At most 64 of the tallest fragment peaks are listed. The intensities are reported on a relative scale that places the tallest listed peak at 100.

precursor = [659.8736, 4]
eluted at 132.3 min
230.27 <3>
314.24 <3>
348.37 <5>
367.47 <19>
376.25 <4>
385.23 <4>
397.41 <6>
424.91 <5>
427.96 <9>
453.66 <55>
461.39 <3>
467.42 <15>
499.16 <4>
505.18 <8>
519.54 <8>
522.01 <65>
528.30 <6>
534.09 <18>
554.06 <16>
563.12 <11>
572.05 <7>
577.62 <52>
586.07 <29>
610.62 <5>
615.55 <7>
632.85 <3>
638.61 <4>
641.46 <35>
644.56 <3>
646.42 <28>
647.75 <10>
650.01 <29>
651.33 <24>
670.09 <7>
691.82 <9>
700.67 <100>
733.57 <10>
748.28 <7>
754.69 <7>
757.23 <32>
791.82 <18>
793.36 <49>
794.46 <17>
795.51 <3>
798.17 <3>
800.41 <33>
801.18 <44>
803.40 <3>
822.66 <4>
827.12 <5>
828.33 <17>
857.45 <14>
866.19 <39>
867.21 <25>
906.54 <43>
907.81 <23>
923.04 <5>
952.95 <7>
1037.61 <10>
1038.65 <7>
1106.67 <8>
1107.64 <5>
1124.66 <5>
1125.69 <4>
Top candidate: [TMT6plex]-SLTDFLMSLTQQHGDK[TMT6plex]K[TMT6plex]
Confidence: almost certain
Other contenders: none found
PTMs: a TMT 6/10/11-plex tag on the N-terminus, a TMT 6/10/11-plex tag on K16 and a TMT 6/10/11-plex tag on K17
Calculated monoisotopic mass: 2635.4612 Da
Matched intensity: 63%
Bond coverage: 12 of 16
Protein match: Nascent polypeptide-associated complex subunit beta (PAPYR_10044, A0ABQ8U6W8)
Neutral mass: 2635.465 Da
Order taken from the database: S1-D4, H13-G14
Assignments: 367.47 [y2^2] | 376.25 [y1] | 424.91 [y3^2] | 453.66 [y4^2 or b6^2] | 467.42 [y8^3] | 519.54 [b7^2] | 522.01 [y5^2] | 534.09 [y10^3] | 554.06 [b8-18^2] | 563.12 [b8^2] | 586.07 [y6^2] | 646.42 [b4] | 650.01 [y7^2] | 670.09 [b10^2] | 700.67 [y8^2] | 733.57 [y2] | 757.23 [y9^2] | 793.36 [b5] | 794.46 [b5 iso1] | 798.17 [b12^2] | 800.41 [y10^2] | 866.19 [y11^2] | 906.54 [b6] | 1037.61 [b7] | 1038.65 [b7 iso1] | 1106.67 [b8-18] | 1107.64 [b8-18 iso1] | 1124.66 [b8] | 1125.69 [b8 iso1]

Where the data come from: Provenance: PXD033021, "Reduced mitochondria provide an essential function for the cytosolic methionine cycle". This one is from Paratrimastix pyriformis. Sample conditions: material: cells; tmt channels: differential centrifugation subcellular fractions (LOPIT). Protein digestion was performed with trypsin. How were the spectra acquired? On Orbitrap Fusion, using CID. Fragment masses are of low resolution, good to about 0.5 m/z.